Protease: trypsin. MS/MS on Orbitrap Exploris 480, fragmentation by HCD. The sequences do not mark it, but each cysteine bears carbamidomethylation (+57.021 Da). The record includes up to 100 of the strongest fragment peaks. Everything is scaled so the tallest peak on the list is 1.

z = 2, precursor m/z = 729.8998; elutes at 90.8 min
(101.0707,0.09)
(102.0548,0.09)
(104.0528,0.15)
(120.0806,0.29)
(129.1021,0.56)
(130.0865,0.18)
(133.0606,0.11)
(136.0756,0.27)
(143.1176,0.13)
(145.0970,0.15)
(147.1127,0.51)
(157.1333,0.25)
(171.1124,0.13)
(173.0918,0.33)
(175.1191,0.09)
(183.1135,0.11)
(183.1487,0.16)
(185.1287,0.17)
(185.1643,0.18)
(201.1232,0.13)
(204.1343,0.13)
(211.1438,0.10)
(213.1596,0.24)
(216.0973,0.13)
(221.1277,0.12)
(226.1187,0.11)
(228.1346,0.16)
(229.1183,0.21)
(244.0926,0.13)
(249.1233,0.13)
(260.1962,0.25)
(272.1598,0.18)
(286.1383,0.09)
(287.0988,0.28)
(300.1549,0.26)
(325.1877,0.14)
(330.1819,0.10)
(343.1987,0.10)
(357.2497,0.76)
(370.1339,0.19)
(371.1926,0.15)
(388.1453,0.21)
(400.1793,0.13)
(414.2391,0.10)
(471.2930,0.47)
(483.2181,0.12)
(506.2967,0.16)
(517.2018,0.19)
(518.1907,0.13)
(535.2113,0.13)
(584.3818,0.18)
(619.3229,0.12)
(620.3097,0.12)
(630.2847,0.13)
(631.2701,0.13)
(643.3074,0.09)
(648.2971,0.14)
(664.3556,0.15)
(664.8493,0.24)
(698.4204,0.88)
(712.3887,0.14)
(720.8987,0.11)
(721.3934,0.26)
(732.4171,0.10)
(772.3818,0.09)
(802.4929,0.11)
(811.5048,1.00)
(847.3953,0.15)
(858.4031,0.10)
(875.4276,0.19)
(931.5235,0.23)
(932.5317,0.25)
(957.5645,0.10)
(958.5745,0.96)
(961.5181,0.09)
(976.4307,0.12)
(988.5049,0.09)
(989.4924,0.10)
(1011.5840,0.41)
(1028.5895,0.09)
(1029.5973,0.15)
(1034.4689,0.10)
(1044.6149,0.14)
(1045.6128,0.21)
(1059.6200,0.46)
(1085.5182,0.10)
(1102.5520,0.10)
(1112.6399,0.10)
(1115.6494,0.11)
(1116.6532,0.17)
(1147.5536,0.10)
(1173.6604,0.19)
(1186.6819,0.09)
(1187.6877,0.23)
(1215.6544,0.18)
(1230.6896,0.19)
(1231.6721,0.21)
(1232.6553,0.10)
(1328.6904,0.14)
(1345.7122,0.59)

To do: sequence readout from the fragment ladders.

The neutral mass calculated from the precursor m/z 729.8998 and charge 2+ is 1457.785 Da.

y series, C-terminal end first, starting from the mass of water plus a proton (19.018):
y1 147.1127: +128.0949 = K
y2 260.1962: +113.0835 = L/I
y3 357.2497: +97.0535 = P
y4 471.2930: +114.0433 = N
y5 584.3818: +113.0888 = L/I
y6 698.4204: +114.0386 = N
y7 811.5048: +113.0844 = L/I
y8 958.5745: +147.0697 = F
y9 1059.6200: +101.0455 = T
y10 1173.6604: +114.0404 = N
y11 1230.6896: +57.0292 = G
y12 1345.7122: +115.0226 = a mass that would fit D
From the final y ion to the full peptide (MH+): 113.08 = L/I

The b series is read from the N-terminus and starts from a proton (1.007):
b2 229.1183: +228.1110 = possibly D + L/I, or E + V, or M + P (order not shown)
b3 286.1383: +57.0200 = G
b4 400.1793: +114.0410 = N
b6 648.2971: +248.1178 = possibly F + T (order not shown)
b8 875.4276: +227.1305 = possibly A + R, or L/I + N, or Q + V (order not shown)
b9 988.5049: +113.0773 = L/I
b10 1102.5520: +114.0471 = N
Step from the last b ion to MH+ less water: 338.23 = an unassigned stretch

What the steps support is L[115.0226]GNTFLNLNPLK; they leave the rest open. I and L are not distinguished.

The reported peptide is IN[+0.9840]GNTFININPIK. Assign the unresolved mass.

115.0226 Da is N[+0.9840], whose residues add up to 115.027.
The whole peptide comes to 1457.788 Da, against 1457.785 measured.

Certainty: highly likely
Labelled peaks:
147.11,y1
260.20,y2
357.25,y3
471.29,y4
584.38,y5
698.42,y6
811.50,y7
958.57,y8
1059.62,y9
1173.66,y10
1230.69,y11
1345.71,y12
229.12,b2
286.14,b3
400.18,b4
648.30,b6
875.43,b8
988.50,b9
1102.55,b10
129.10,y1-H2O
130.09,y1-NH3
1328.69,y12-NH3
664.36,y12-H2O(2+)
664.85,y12-NH3(2+)
483.22,b5-H2O
630.28,b6-H2O
631.27,b6-NH3
858.40,b8-NH3
1085.52,b10-NH3
201.12,a2
720.90,prec-H2O(2+)
721.39,prec-NH3(2+)
183.15,internal PI-CO
211.14,internal PI
216.10,internal NT
221.13,internal TF-CO
228.13,internal IN
249.12,internal TF
287.10,internal N[+0.9840]GN
325.19,internal INP
388.15,internal N[+0.9840]GNT
120.08,F immonium